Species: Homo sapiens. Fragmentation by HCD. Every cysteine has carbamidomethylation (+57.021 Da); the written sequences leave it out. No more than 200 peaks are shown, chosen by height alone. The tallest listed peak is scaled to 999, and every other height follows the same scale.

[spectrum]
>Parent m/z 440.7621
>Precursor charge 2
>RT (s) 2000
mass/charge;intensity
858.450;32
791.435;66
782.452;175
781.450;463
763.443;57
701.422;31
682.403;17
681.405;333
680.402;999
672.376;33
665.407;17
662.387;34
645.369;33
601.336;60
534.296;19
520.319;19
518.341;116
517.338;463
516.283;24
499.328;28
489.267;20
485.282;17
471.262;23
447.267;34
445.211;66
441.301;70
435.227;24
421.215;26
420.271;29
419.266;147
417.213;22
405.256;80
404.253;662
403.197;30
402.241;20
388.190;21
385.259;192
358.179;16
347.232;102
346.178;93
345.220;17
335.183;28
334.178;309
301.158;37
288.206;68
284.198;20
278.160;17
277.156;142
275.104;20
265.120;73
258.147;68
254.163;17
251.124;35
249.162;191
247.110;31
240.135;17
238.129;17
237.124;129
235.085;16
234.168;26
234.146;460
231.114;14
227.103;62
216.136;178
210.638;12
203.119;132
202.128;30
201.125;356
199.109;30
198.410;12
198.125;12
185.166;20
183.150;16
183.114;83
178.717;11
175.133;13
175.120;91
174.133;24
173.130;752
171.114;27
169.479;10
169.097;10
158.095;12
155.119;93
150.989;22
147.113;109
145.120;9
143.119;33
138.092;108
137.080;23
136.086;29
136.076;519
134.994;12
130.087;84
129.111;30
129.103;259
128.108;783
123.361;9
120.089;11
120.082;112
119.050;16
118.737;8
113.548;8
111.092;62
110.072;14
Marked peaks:
129.103	y1-H2O
130.087	y1-NH3
136.076	imm. Y
137.080	imm. Y M+1
143.119	internal LG-CO
147.113	y1
171.114	internal LG
173.130	a2
174.133	a2 M+1
183.114	b2-H2O
201.125	b2
202.128	b2 M+1
216.136	y2-H2O
234.146	y2
237.124	internal TY-CO
238.129	internal TY-CO M+1
240.135	internal GLS-H2O
247.110	internal TY-H2O
249.162	internal YL-CO
258.147	internal GLS
265.120	internal TY
277.156	internal YL
278.160	internal YL M+1
284.198	internal LGL
334.178	internal YLG
335.183	internal YLG M+1
346.178	b3-H2O
347.232	y3
404.253	y4
405.256	y4 M+1
435.227	internal TYLG
499.328	y5-H2O
516.283	b5-H2O
517.338	y5
518.341	y5 M+1
534.296	b5
662.387	y6-H2O
680.402	y6
681.405	y6 M+1
682.403	y6 M+2
763.443	y7-H2O
781.450	y7
782.452	y7 M+1
Putative peptide: VTYLGLSK
Probability: 99%
Runners-up: none
Formula: C41H69N9O12
Precursor mass error: +3.5 ppm
Bond coverage: 7 of 7
Protein match: Zinc transporter ZIP9 (SLC39A9, Q9NUM3)
Protein positions: 224-231
Protein's organism: Homo sapiens
Measured neutral mass: 879.510 Da
Stretches of unproven order: none